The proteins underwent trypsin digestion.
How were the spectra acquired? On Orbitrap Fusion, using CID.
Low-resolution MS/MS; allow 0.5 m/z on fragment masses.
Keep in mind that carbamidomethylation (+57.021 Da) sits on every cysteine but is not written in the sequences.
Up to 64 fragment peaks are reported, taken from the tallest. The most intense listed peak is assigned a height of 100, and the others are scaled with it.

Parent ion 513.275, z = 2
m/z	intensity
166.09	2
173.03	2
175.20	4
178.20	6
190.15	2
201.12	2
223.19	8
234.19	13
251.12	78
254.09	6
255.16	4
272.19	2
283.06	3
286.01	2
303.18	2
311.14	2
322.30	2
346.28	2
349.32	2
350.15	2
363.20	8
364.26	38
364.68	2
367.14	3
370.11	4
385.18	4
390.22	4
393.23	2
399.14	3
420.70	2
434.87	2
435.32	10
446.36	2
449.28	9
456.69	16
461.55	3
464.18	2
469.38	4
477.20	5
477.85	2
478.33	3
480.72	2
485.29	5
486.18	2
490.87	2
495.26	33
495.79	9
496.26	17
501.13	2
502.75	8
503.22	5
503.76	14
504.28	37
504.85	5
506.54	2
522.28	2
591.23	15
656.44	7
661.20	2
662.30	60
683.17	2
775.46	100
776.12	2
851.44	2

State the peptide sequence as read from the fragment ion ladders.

The precursor ion at m/z 513.275 carries charge 2+, so its neutral mass is 1024.535 Da.

From the C-terminus, the y series, with water plus one proton (19.018) as its origin:
y1 175.20: +156.18 = R
y ion 303.18: +127.98 = possibly K/Q, or A + G (order not shown)
y ion 390.22: +87.04 = S
y ion 591.23: +201.01 = possibly N + S (order not shown)
y ion 662.30: +71.07 = A
y ion 775.46: +113.16 = L/I
Spacing between the final y ion and MH+: 250.08 = possibly H + L/I, or S + Y (order not shown)

b ions: N-terminus first, starting mass one proton (1.007):
b2 251.12: +250.11 = possibly H + L/I, or S + Y (order not shown)
b3 364.26: +113.14 = L/I
b4 435.32: +71.06 = A
b5 522.28: +86.96 = S
b ion 851.44: +329.16 = residues left unassigned
Delta mass, final b ion to full peptide (MH+ minus water): 156.09 = R

b 522.28 plus y 390.22 differs from the neutral mass plus two protons by 114.05 = N

Putting the steps together: [250.11 Da]LASNS[127.98 Da]R. This is not a full sequence. Mass does not tell L from I, so L stands for either.

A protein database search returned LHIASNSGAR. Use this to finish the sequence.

250.11: LH, 250.143 by calculation
127.98: GA, 128.059 by calculation
Calculated mass 1024.541 Da; observed 1024.535 Da.

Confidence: very strong
Assigned peaks: 175.20 y1 | 223.19 a2 | 251.12 b2 | 303.18 y3 | 346.28 b3-H2O | 364.26 b3 | 390.22 y4 | 435.32 b4 | 456.69 y9++ | 522.28 b5 | 591.23 y6 | 662.30 y7 | 775.46 y8 | 851.44 b9